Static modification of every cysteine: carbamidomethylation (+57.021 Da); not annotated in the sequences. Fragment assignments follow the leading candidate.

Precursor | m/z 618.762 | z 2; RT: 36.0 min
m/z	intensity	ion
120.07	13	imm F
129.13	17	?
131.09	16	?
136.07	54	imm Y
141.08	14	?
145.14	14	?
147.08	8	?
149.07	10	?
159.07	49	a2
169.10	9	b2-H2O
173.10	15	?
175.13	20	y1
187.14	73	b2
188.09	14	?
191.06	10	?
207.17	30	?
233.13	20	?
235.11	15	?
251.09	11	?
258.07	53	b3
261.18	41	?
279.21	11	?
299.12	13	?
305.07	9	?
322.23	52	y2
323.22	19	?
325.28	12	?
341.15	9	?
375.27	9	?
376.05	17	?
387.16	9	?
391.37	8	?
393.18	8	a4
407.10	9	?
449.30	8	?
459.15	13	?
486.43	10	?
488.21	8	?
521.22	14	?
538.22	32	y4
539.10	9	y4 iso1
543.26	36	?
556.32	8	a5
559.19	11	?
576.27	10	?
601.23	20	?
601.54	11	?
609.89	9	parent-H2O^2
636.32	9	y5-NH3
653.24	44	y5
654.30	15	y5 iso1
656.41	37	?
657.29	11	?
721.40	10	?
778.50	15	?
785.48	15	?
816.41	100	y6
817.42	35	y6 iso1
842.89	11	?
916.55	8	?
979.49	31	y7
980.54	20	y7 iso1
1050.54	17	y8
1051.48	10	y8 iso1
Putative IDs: {"GEAYYDTDFR": "99%"}
Modified residues: none | Chemical formula: C55H73N13O20 | Calculated monoisotopic mass: 1235.5095 Da | Explained intensity: 52% | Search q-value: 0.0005 | Order not shown by the fragments: G1-E2, T7-D8

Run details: organism=Mus musculus. Proteolysis was carried out with trypsin. Measured on LTQ Orbitrap (HCD). Expect fragment mass errors of up to 0.5 m/z.